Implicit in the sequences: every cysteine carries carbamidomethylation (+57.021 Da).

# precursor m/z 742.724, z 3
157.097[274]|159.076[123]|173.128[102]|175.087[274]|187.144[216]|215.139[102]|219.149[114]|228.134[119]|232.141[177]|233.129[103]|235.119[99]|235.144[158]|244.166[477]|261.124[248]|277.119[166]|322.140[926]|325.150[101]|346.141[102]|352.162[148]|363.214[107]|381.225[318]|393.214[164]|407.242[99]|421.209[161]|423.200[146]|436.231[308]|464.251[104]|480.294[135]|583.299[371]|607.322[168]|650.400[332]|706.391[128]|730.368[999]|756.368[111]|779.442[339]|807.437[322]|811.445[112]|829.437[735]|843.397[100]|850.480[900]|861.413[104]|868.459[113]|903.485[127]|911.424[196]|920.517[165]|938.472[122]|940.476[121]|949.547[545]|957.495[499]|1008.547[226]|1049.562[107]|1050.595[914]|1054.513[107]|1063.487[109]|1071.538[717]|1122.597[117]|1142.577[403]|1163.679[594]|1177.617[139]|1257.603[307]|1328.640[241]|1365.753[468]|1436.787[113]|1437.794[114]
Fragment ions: 159.076 -> b2 | 187.144 -> int LT-CO | 215.139 -> int LT | 228.134 -> int VAG | 235.119 -> int HP | 244.166 -> y2 | 322.140 -> b3 | 363.214 -> y3-H2O | 381.225 -> y3 | 393.214 -> a4 | 407.242 -> int GIVH | 421.209 -> b4 | 480.294 -> y4 | 650.400 -> y6 | 779.442 -> y7 | 843.397 -> b10-H2O | 850.480 -> y8 | 861.413 -> b10 | 903.485 -> y18++ | 949.547 -> y9 | 1050.595 -> y10 | 1063.487 -> b11 | 1163.679 -> y11 | 1365.753 -> y12 | 1436.787 -> y13 | 1437.794 -> y13 isotope
Best match: TGYVAGGPSAW[+15.9949]LTVAEGIVHPK, 90%
Modifications: oxidation on W11 | Chemical formula: C102H156N26O30 | Calculated monoisotopic mass: 2225.1481 Da | Intensity explained: 46% | Cleavages seen: 14 of 21 | Source protein: Thioredoxin domain-containing protein (Fjoh_1422, A5FK10) | Position in protein: 132-153 | Organism: Flavobacterium johnsoniae | Residues whose order the peaks leave open: T1-G2, A5-S9, G17-I18, P21-K22

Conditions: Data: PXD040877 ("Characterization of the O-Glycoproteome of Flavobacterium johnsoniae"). Source species: Flavobacterium johnsoniae UW101. The sample: strain: UW101; extract: SDS-PAGE gel bands, trypsin digest. For digestion, trypsin was used. The experiment used Orbitrap Fusion Lumos as its mass spectrometer.